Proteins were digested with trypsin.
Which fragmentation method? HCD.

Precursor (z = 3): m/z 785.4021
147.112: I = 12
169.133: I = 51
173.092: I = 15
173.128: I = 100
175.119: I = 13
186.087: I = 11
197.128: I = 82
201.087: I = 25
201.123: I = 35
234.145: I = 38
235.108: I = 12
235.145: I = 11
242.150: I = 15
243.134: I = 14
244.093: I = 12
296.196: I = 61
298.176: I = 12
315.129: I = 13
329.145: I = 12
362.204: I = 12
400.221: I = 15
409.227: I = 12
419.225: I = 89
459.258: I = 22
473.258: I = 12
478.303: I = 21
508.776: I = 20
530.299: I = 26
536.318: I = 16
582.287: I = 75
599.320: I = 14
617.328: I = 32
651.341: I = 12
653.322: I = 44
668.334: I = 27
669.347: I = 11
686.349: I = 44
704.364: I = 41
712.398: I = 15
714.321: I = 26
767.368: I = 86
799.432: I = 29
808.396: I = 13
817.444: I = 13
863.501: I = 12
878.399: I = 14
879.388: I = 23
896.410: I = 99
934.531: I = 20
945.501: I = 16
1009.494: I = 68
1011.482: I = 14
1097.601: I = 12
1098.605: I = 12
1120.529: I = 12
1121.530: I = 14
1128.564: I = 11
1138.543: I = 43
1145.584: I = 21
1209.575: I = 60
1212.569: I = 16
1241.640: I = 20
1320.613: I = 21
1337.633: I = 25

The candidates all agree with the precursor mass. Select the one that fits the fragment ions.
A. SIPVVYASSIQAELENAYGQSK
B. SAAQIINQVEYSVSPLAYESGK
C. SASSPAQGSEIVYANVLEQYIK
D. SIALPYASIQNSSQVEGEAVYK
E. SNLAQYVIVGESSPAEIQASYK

A; SIPVVYASSIQAELENAYGQSK. A count of matched b and y ions gives 15 for A, 1 for B, 1 for C, 2 for D and 1 for E.

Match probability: 99%
Fragment assignments: y1 = 147.11; internal-PV-28 = 169.13; y3-17^2 = 173.09; a2 = 173.13; internal-NA = 186.09; internal-PV = 197.13; internal-AE = 201.09; b2 = 201.12; y2 = 234.15; internal-YA = 235.11; internal-IQ = 242.15; internal-EL = 243.13; internal-EN = 244.09; internal-PVV = 296.20; b3 = 298.18; internal-ENA = 315.13; internal-QAE = 329.15; y3 = 362.20; internal-SIQA = 400.22; y4 = 419.23; internal-PVVY = 459.26; b5-18 = 478.30; internal-PVVYA = 530.30; y5 = 582.29; internal-PVVYAS = 617.33; y6 = 653.32; y19^3 = 686.35; b7-18 = 712.40; y7 = 767.37; b8-18 = 799.43; b8 = 817.44; y8-18 = 878.40; y8-17 = 879.39; y8 = 896.41; y9 = 1009.49; y10-18 = 1120.53; y10-18 13C = 1121.53; y10 = 1138.54; y11 = 1209.58; y12-17 = 1320.61; y12 = 1337.63